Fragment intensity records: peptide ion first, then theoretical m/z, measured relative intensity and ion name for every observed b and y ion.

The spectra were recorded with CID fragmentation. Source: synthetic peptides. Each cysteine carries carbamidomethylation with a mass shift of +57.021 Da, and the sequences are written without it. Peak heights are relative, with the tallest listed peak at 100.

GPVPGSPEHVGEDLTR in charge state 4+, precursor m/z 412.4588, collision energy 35
[
    138.587 1 y2++
    155.081 23 b2
    175.119 7 y1
    195.129 10 y3++
    252.642 10 y4++
    254.150 29 b3
    276.167 100 y2
    317.164 2 y5++
    345.674 5 y6++
    351.203 11 b4
    352.509 4 y9+++
    389.251 37 y3
    395.209 61 y7++
    408.224 1 b5
    429.709 1 b9++
    463.738 3 y8++
    465.228 4 y13+++
    495.256 5 b6
    504.278 22 y4
    528.259 5 y9++
    572.275 1 b12++
    576.786 9 y10++
    592.309 4 b7
    629.789 3 b13++
    633.320 4 y5
    686.331 3 b14++
    690.342 7 y6
    697.339 1 y13++
    721.352 1 b8
    746.873 1 y14++
    789.410 1 y7
]

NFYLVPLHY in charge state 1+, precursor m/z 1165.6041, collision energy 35
[
    425.182 8 b3
    432.224 1 y3
    529.277 100 y4
    538.266 7 b4
    628.345 10 y5
    637.334 8 b5
    734.387 2 b6
    741.429 7 y6
    847.471 2 b7
    904.493 7 y7
    984.530 36 b8
    1051.561 2 y8
]

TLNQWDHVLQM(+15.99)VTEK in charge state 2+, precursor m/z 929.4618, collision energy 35
[
    276.155 4 y2
    329.182 4 b3
    377.203 41 y3
    448.206 1 b7++
    457.241 13 b4
    476.271 22 y4
    482.263 6 y8++
    550.792 2 y9++
    554.283 4 b9++
    608.306 4 y10++
    618.312 4 b10++
    623.307 30 y5
    643.320 21 b5
    691.830 13 b11++
    701.345 10 y11++
    741.364 16 b12++
    751.365 34 y6
    758.347 27 b6
    765.375 23 y12++
    791.888 20 b13++
    822.396 100 y13++
    864.450 91 y7
    895.406 43 b7
    963.518 32 y8
    994.474 76 b8
    1100.577 70 y9
    1107.558 70 b9
    1215.604 56 y10
    1235.617 53 b10
    1382.652 21 b11
    1401.683 36 y11
    1481.721 40 b12
    1529.742 3 y12
    1582.768 11 b13
    1643.785 3 y13
    1711.811 12 b14
]

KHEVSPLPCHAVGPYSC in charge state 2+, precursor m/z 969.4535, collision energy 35
[
    395.204 4 b3
    429.144 3 y3
    494.272 10 b4
    526.197 21 y4
    574.237 1 y10++
    581.304 14 b5
    583.218 50 y5
    593.295 1 b10++
    628.814 2 b11++
    678.348 7 b12++
    678.357 7 b6
    679.305 3 y12++
    682.286 18 y6
    706.859 5 b13++
    722.821 2 y13++
    753.324 13 y7
    755.385 6 b14++
    791.441 63 b7
    836.877 27 y15++
    836.917 27 b15++
    880.433 64 b16++
    888.494 4 b8
    890.383 21 y8
    905.406 100 y16++
    1048.524 8 b9
    1050.413 5 y9
    1147.466 100 y10
    1185.583 25 b10
    1256.620 34 b11
    1260.550 4 y11
    1355.689 86 b12
    1357.603 63 y12
    1412.710 26 b13
    1444.635 37 y13
    1509.763 1 b14
    1543.703 13 y14
    1672.746 13 y15
    1672.826 13 b15
    1759.858 1 b16
    1809.805 1 y16
]

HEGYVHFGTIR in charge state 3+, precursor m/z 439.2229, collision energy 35
[
    175.119 4 y1
    195.129 1 y3++
    244.100 1 b4++
    267.109 13 b2
    288.203 4 y2
    297.174 2 y5++
    324.130 1 b3
    362.164 100 b6++
    365.703 32 y6++
    389.251 6 y3
    415.238 6 y7++
    446.272 39 y4
    464.209 5 b8++
    487.194 6 b4
    496.769 2 y8++
    514.733 3 b9++
    525.280 59 y9++
    571.275 2 b10++
    586.262 63 b5
    589.801 41 y10++
    593.341 93 y5
    723.321 9 b6
    730.399 8 y6
    829.468 1 y7
    992.531 1 y8
]

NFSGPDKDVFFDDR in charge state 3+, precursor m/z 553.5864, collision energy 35
[
    175.119 3 y1
    203.090 1 y3++
    262.119 11 b2
    276.624 3 y4++
    290.146 14 y2
    349.151 2 b3
    350.158 16 y5++
    399.693 1 y6++
    405.173 9 y3
    406.172 2 b4
    431.190 2 b8++
    480.725 8 b9++
    503.225 1 b5
    521.254 1 y8++
    552.241 1 y4
    578.767 1 y9++
    618.252 1 b6
    627.293 7 y10++
    627.793 7 b11++
    655.804 19 y11++
    685.307 1 b12++
    699.310 100 y5
    699.320 100 y12++
    742.820 1 b13++
    746.347 1 b7
    772.854 1 y13++
    798.378 1 y6
    861.374 3 b8
    913.405 1 y7
    960.442 9 b9
    1041.500 1 y8
    1107.510 2 b10
    1156.527 1 y9
]

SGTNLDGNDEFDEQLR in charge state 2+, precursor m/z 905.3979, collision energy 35
[
    288.203 8 y2
    360.151 4 b4
    416.262 24 y3
    473.235 22 b5
    526.238 5 y8++
    545.304 35 y4
    583.260 2 y9++
    588.262 26 b6
    645.284 5 b7
    660.331 60 y5
    669.284 5 y11++
    725.826 22 y12++
    759.327 19 b8
    782.847 18 y13++
    807.400 54 y6
    833.371 20 y14++
    861.882 19 y15++
    874.354 46 b9
    936.442 41 y7
    1003.396 13 b10
    1051.469 45 y8
    1150.465 9 b11
    1165.512 20 y9
    1222.533 100 y10
    1265.492 19 b12
    1337.560 91 y11
    1394.534 11 b13
    1450.645 20 y12
    1522.593 8 b14
    1564.687 2 y13
    1635.677 9 b15
    1665.735 1 y14
]

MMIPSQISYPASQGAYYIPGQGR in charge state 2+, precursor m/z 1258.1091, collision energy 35
[
    360.199 1 y3
    376.172 1 b3
    417.220 2 y4
    473.225 1 b4
    514.273 83 y5
    560.257 1 b5
    605.304 1 y11++
    627.357 16 y6
    648.820 1 y12++
    688.316 4 b6
    790.421 17 y7
    801.400 8 b7
    888.432 4 b8
    914.455 1 y17++
    953.484 12 y8
    978.484 1 y18++
    1024.521 4 y9
    1051.495 22 b9
    1070.526 100 y20++
    1081.542 15 y10
    1127.069 18 y21++
    1148.548 1 b10
    1192.589 1 y22++
    1209.601 7 y11
    1219.585 7 b11
    1296.633 9 y12
    1306.617 2 b12
    1367.670 1 y13
    1434.676 5 b13
    1464.723 95 y14
    1491.697 2 b14
    1562.734 5 b15
    1627.786 24 y15
    1714.818 26 y16
    1725.797 8 b16
    1827.902 7 y17
    1888.861 11 b17
    1955.961 1 y18
]

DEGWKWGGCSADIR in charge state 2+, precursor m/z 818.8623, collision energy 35
[
    245.077 3 b2
    288.203 63 y2
    302.098 7 b3
    403.230 2 y3
    418.190 1 y8++
    430.190 1 b7++
    474.267 1 y4
    488.178 12 b4
    511.230 1 y9++
    538.716 1 b9++
    561.299 4 y5
    575.277 12 y10++
    582.232 1 b10++
    616.273 4 b5
    668.317 5 y11++
    675.264 1 b12++
    696.828 23 y12++
    721.330 4 y6
    778.351 15 y7
    802.352 23 b6
    835.373 68 y8
    859.373 4 b7
    916.395 1 b8
    1021.452 100 y9
    1076.425 2 b9
    1149.547 22 y10
    1163.458 1 b10
    1234.495 9 b11
    1335.626 1 y11
    1349.521 63 b12
    1392.648 1 y12
    1462.606 3 b13
]

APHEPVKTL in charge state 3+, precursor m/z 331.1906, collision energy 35
[
    132.102 1 y1
    153.582 1 b3++
    169.097 1 b2
    181.126 1 y3++
    218.103 11 b4++
    233.150 3 y2
    266.629 2 b5++
    279.186 17 y5++
    306.156 5 b3
    316.164 21 b6++
    361.245 6 y3
    380.211 2 b7++
    412.237 9 y7++
    430.735 4 b8++
    435.199 3 b4
    460.764 100 y8++
    532.251 1 b5
    557.366 10 y5
    631.320 1 b6
    686.408 1 y6
]

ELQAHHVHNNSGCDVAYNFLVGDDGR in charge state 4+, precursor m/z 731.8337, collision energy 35
[
    232.140 2 y2
    243.134 1 b2
    309.646 1 y6++
    318.163 1 b8+++
    347.167 6 y3
    356.177 1 b9+++
    366.188 2 y7++
    371.193 1 b3
    423.202 1 b11+++
    439.722 1 y8++
    442.210 1 b12+++
    442.230 1 b4
    462.194 9 y4
    496.743 1 y9++
    519.216 49 y5
    533.763 1 b9++
    533.895 1 b14+++
    578.275 2 y10++
    579.289 1 b5
    590.597 3 b16+++
    590.784 3 b10++
    613.794 1 y11++
    618.284 30 y6
    634.300 1 b11++
    644.952 6 b17+++
    662.811 1 b12++
    682.966 17 b18+++
    703.973 2 y19+++
    720.841 3 y13++
    769.684 63 b20+++
    800.339 3 b14++
    802.706 100 b21+++
    815.416 1 b7
    821.713 28 b22+++
    828.368 1 y22+++
    829.367 1 y15++
    849.874 4 b15++
    852.047 1 y23+++
    860.056 7 b23+++
    872.883 1 y16++
    878.437 5 y8
    885.392 12 b16++
    917.405 3 b25+++
    932.428 1 y25+++
    952.475 1 b8
    966.924 8 b17++
    992.480 4 y9
    1023.945 13 b18++
    1066.518 1 b9
    1097.480 20 b19++
    1154.022 11 b20++
    1180.561 1 b10
    1203.556 1 b21++
    1226.580 1 y11
    1277.568 1 y23++
]

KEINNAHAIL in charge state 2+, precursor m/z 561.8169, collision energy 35
[
    245.186 4 y2
    258.145 1 b2
    300.161 1 b5++
    316.223 1 y3
    335.680 1 b6++
    371.229 2 b3
    404.209 30 b7++
    433.248 1 y8++
    439.728 100 b8++
    453.282 3 y4
    485.272 1 b4
    496.270 96 b9++
    524.319 1 y5
    599.315 1 b5
    638.362 1 y6
    670.352 5 b6
    752.405 2 y7
    807.411 8 b7
    865.489 4 y8
    878.448 12 b8
    991.532 1 b9
    994.532 5 y9
]

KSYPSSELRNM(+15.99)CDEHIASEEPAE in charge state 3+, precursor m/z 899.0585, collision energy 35
[
    282.145 1 b5++
    316.150 15 y3
    379.198 1 b3
    390.182 1 b7++
    445.193 2 y4
    476.250 1 b4
    524.775 1 b9++
    556.249 1 y10++
    563.282 1 b5
    574.235 1 y5
    581.796 1 b10++
    650.314 1 b6
    655.314 3 b11++
    661.268 3 y6
    732.305 7 y7
    735.329 2 b12++
    767.295 2 y13++
    779.357 3 b7
    792.843 12 b13++
    824.317 2 y14++
    845.389 4 y8
    857.364 3 b14++
    892.441 1 b8
    902.367 1 y15++
    925.893 7 b15++
    958.909 5 y16++
    982.435 27 b16++
    982.448 27 y9
    1017.954 21 b17++
    1023.431 1 y17++
    1048.542 2 b9
    1061.470 5 b18++
    1066.947 1 y18++
    1110.463 2 y19++
    1111.490 5 y10
    1125.991 20 b19++
    1158.989 25 y20++
    1162.585 1 b10
    1190.513 100 b20++
    1226.517 1 y11
    1240.521 7 y21++
    1274.558 5 b22++
    1284.037 27 y22++
    1309.620 1 b11
    1386.548 1 y12
    1469.651 1 b12
    1533.583 1 y13
    1584.678 1 b13
    1647.626 1 y14
    1713.721 1 b14
    1803.727 1 y15
    1850.780 1 b15
    1916.811 1 y16
]

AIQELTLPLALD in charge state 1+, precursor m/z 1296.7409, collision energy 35
[
    431.250 1 y4
    442.230 1 b4
    528.303 24 y5
    555.314 5 b5
    641.387 11 y6
    656.361 10 b6
    742.435 5 y7
    769.445 48 b7
    855.519 2 y8
    866.498 5 b8
    979.582 14 b9
    984.561 3 y9
    1050.619 53 b10
    1112.620 4 y10
    1163.703 100 b11
    1225.704 3 y11
]